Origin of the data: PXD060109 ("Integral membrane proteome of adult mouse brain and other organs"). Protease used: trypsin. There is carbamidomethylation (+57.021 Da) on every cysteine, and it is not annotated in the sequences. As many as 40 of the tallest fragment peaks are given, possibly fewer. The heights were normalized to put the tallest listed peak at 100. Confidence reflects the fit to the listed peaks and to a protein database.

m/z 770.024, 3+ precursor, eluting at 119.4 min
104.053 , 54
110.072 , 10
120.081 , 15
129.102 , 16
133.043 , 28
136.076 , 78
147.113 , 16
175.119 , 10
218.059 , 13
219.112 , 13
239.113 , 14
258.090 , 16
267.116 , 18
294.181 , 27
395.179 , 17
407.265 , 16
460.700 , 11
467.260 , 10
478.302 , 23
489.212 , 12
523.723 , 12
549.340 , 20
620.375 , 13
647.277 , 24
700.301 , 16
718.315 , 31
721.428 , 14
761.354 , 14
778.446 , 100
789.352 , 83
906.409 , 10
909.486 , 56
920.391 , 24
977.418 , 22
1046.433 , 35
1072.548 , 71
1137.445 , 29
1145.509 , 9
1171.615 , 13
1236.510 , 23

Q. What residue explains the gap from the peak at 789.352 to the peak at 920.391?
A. That is a gap of 131.039, so it matches methionine (M) (residue mass 131.040).

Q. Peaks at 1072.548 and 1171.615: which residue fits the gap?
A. Subtraction gives 99.067, which matches the residue mass of valine (V) (99.068).

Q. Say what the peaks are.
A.
| m/z | ion |
|---|---|
| 147.113 | y1 |
| 294.181 | y2 |
| 407.265 | y3 |
| 478.302 | y4 |
| 549.340 | y5 |
| 620.375 | y6 |
| 721.428 | y7 |
| 778.446 | y8 |
| 909.486 | y9 |
| 1072.548 | y10 |
| 1171.615 | y11 |
| 239.113 | b2 |
| 489.212 | b4 |
| 647.277 | b6 |
| 718.315 | b7 |
| 789.352 | b8 |
| 395.179 | b8²⁺ |
| 920.391 | b9 |
| 460.700 | b9²⁺ |
| 977.418 | b10 |
| 1137.445 | b11 |
| 1236.510 | b12 |
| 129.102 | y1-H2O |
| 761.354 | a8 |
| 218.059 | internal-GC |
| 104.053 | Imm-M |
| 110.072 | Imm-H |
| 120.081 | Imm-F |
| 133.043 | Imm-C(cam) |
| 136.076 | Imm-Y |

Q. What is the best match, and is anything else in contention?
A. THSYGTAAMGCVYMGTAAALFK (near certain, 99%)